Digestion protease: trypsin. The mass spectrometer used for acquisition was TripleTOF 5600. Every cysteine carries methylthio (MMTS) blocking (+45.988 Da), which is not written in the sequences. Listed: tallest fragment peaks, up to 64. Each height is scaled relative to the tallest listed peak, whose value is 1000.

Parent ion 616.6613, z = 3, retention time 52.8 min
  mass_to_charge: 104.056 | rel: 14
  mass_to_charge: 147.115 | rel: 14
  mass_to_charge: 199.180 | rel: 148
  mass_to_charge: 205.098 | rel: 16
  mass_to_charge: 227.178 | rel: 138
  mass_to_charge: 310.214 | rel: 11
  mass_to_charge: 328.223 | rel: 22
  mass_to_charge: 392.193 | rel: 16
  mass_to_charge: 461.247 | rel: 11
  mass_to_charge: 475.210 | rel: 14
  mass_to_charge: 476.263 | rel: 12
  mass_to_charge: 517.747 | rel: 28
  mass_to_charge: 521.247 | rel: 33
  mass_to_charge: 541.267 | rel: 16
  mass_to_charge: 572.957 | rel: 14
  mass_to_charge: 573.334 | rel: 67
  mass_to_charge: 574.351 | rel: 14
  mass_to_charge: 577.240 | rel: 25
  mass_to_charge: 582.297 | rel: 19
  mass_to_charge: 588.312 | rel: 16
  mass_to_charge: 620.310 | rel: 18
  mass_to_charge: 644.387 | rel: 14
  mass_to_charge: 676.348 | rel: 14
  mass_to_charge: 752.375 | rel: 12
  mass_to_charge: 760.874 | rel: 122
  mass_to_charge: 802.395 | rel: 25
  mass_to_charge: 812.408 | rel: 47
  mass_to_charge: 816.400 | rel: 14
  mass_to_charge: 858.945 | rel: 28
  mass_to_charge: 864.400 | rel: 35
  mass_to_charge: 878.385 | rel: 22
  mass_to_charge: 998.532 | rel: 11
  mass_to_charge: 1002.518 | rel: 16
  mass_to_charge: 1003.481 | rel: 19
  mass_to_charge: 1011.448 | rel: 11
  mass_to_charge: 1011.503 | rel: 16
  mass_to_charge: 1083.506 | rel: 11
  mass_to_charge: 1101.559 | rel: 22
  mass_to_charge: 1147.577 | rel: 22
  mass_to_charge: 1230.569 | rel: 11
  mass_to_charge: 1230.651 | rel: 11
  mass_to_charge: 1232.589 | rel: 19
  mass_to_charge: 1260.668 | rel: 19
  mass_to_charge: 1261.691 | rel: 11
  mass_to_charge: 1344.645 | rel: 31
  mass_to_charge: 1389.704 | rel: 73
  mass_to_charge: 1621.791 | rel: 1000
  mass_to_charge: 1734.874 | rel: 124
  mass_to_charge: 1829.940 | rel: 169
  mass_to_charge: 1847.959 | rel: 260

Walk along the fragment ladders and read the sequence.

A precursor at m/z 616.6613 with charge 3+ means a neutral mass of 1846.962 Da.

y series from the C-terminal end, starting value H2O + H+ (19.018):
y1 147.115: +128.097 = K
y3 392.193: +245.078 = a gap, perhaps M + N
y4 521.247: +129.054 = E
y5 620.310: +99.063 = V
y7 878.385: +258.075 = possibly E + E
y9 1147.577: +269.192 = a gap, perhaps L/I + R
y10 1260.668: +113.091 = L/I
y11 1389.704: +129.036 = E
y13 1621.791: +232.087 = a gap, perhaps M + T
y14 1734.874: +113.083 = L/I
From the final y ion to the full peptide (MH+): 113.10 = L/I

b ladder as read from the N-terminus, with a proton (1.007) as the base:
b2 227.178: +226.171 = possibly L/I + L/I
b3 328.223: +101.045 = T
b5 588.312: +260.089 = a gap, perhaps E + M

From b 328.223, y 1389.704 and the neutral mass: 131.05 = M

Together the steps give LLTMEL{269.192}{258.075}VE{245.078}K, with each open stretch written as its mass. Mass does not tell L from I, so L stands for either.

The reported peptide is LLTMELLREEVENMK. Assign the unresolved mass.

- LR: calculated 269.185, observed 269.192
- EE: calculated 258.085, observed 258.075
- NM: calculated 245.083, observed 245.078
The peptide's calculated mass is 1846.953 Da.

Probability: 0.99
Marked peaks:
y1+	147.115
a2+	199.180
b2+	227.178
b3-H2O+	310.214
b3+	328.223
y3+	392.193
y8++	517.747
y4+	521.247
y13+++	541.267
b5+	588.312
y5+	620.310
y12-NH3++	752.375
y12++	760.874
y13-H2O++	802.395
y14-H2O++	858.945
y7+	878.385
y9+	1147.577
y10+	1260.668
y10+ 13C	1261.691
y11+	1389.704
y13+	1621.791
y14+	1734.874
precursor+	1847.959